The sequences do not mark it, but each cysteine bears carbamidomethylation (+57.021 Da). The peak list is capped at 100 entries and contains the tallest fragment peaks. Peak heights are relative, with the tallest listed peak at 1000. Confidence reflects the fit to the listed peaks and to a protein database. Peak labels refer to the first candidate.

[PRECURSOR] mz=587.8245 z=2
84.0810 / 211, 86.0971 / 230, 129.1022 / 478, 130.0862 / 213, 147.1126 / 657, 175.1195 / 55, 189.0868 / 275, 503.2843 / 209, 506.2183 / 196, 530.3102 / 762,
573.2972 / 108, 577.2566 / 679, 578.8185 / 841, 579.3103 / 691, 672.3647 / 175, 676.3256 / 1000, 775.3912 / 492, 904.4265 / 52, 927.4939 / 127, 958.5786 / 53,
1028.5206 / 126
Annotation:
precursor-18^2+	578.8185
y10^2+	530.3102
precursor-17^2+	579.3103
y1	147.1126
y1-18	129.1022
a2	189.0868
L/I immonium	86.0971
y1-17	130.0862
K-17 immonium	84.0810
y5	503.2843
b6	672.3647
b9	927.4939
b10	1028.5206
b5	573.2972
y9	958.5786
Peptide candidates:
- DTSLRVPTGTK - high, 99%
PTMs: none
Elemental formula: C49H87N15O18
Monoisotopic mass: 1173.6354 Da
Matched intensity: 68%
Measured neutral mass: 1173.634 Da
Apparently also in the isolation window: LGTEVVASEDR, 2+, precursor 588.30. Ions: y1 175.1195, y4 506.2183, y5 577.2566, y6 676.3256, y7 775.3912

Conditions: The sample was taken from Pseudomonas putida KT2440. Experimental condition: strain: PaW85 (KT2440 isogenic); material: whole cells; genotype: truA deletion; medium: M9 glucose + casamino acids; time: mid-log phase. Proteolysis: trypsin. MS used: LTQ Orbitrap XL.